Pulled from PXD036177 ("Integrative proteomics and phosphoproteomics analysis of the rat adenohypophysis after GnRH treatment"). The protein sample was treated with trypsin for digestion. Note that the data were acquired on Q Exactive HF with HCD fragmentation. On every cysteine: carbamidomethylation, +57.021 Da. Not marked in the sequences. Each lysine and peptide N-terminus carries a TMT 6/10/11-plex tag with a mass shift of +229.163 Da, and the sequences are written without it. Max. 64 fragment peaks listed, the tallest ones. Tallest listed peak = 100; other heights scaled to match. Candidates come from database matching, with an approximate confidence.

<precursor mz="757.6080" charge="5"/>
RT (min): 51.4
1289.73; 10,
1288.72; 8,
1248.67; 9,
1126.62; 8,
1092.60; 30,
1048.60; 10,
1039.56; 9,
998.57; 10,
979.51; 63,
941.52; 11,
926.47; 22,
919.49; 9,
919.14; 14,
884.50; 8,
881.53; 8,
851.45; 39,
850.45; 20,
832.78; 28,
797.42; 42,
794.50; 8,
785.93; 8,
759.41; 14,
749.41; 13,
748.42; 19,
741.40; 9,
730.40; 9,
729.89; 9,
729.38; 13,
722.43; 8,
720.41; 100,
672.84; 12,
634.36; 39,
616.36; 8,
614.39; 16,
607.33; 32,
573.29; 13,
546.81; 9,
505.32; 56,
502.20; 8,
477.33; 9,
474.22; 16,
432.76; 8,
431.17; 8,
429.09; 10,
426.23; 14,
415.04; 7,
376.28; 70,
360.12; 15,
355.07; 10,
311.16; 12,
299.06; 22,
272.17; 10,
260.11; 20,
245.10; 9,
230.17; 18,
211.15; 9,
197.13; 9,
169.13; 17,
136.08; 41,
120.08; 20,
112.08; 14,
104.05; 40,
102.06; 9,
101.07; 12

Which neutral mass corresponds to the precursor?
Mass (neutral) 3783.004 Da, computed as (m/z − 1.00728) × 5.

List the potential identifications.
1. VDYIMQLPVPM(+15.99)DAALNKEELLEYEEK: 0.99

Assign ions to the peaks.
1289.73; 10 b9 iso1,
1288.72; 8 b9,
1248.67; 9 y17++,
1126.62; 8 y15++,
1092.60; 30 b7,
1048.60; 10 n/a,
1039.56; 9 y6,
998.57; 10 n/a,
979.51; 63 b6,
941.52; 11 y11++,
926.47; 22 y5,
919.49; 9 n/a,
919.14; 14 n/a,
884.50; 8 y10++,
881.53; 8 n/a,
851.45; 39 b5,
850.45; 20 n/a,
832.78; 28 y17+++,
797.42; 42 y4,
794.50; 8 n/a,
785.93; 8 n/a,
759.41; 14 n/a,
749.41; 13 n/a,
748.42; 19 n/a,
741.40; 9 n/a,
730.40; 9 NKEE internal,
729.89; 9 n/a,
729.38; 13 n/a,
722.43; 8 n/a,
720.41; 100 b4,
672.84; 12 n/a,
634.36; 39 y3,
616.36; 8 y3-H2O,
614.39; 16 n/a,
607.33; 32 b3,
573.29; 13 n/a,
546.81; 9 n/a,
505.32; 56 y2,
502.20; 8 PM(+15.99)DAA internal,
477.33; 9 n/a,
474.22; 16 n/a,
432.76; 8 n/a,
431.17; 8 n/a,
429.09; 10 n/a,
426.23; 14 n/a,
415.04; 7 n/a,
376.28; 70 y1,
360.12; 15 PM(+15.99)D internal,
355.07; 10 n/a,
311.16; 12 n/a,
299.06; 22 n/a,
272.17; 10 n/a,
260.11; 20 MQ internal,
245.10; 9 PM(+15.99) internal,
230.17; 18 whole tag,
211.15; 9 LP internal,
197.13; 9 PV internal,
169.13; 17 PV-CO internal,
136.08; 41 Y immonium,
120.08; 20 n/a,
112.08; 14 n/a,
104.05; 40 M immonium,
102.06; 9 E immonium,
101.07; 12 Q immonium